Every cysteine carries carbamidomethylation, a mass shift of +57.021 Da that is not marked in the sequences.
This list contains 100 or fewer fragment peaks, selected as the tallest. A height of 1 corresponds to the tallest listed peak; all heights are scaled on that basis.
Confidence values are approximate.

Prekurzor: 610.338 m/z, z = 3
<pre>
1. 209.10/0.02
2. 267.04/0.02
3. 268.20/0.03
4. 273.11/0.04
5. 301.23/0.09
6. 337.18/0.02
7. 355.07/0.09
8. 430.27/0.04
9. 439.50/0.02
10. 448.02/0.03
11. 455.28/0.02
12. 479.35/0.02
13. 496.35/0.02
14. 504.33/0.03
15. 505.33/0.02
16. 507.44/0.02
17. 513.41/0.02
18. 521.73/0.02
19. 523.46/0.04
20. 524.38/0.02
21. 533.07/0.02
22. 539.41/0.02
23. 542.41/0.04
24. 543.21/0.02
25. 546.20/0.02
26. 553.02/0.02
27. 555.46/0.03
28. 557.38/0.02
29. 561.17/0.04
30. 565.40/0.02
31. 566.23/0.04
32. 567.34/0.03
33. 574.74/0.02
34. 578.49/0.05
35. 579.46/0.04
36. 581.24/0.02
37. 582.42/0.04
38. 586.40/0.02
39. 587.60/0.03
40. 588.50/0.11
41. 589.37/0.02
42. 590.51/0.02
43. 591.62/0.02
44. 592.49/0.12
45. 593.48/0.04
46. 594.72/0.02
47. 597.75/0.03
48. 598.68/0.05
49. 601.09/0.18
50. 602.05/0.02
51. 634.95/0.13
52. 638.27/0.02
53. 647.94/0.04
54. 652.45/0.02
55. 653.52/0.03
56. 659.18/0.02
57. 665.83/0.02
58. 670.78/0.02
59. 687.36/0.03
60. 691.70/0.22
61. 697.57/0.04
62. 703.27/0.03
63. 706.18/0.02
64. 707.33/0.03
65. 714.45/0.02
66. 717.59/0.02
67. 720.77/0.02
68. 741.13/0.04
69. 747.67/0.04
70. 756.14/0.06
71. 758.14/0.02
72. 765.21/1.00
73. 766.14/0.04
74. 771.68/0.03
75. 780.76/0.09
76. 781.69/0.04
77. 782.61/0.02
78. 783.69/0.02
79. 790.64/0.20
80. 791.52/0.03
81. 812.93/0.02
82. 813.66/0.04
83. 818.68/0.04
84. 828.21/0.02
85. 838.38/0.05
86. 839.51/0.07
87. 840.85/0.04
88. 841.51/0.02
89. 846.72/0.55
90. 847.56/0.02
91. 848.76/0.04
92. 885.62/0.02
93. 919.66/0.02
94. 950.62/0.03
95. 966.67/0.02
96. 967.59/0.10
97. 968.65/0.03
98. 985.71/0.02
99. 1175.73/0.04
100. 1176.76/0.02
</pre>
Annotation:
578.49: y10++
634.95: y11++
691.70: y12++
765.21: y13++
846.72: y14++
301.23: b2+
561.17: b4+
707.33: b11++
430.27: b3-H2O+
273.11: a2+
Rank 1: HYFILNFPQRPGALR
Estimated confidence: 99%
Mods: none
Theoretical neutral mass: 1827.9897 Da
Share of listed intensity explained: 42%
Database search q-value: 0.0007
Neutral mass: 1827.992 Da
Order taken from the database: N6-P11, G12-R15

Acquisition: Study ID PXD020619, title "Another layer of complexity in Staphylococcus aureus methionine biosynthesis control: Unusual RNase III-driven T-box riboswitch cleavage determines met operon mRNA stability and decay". Organism(s): Staphylococcus aureus subsp. aureus str. Newman. Digest: trypsin. The experiment used CID for fragmentation. Fragment tolerance: 0.5 m/z.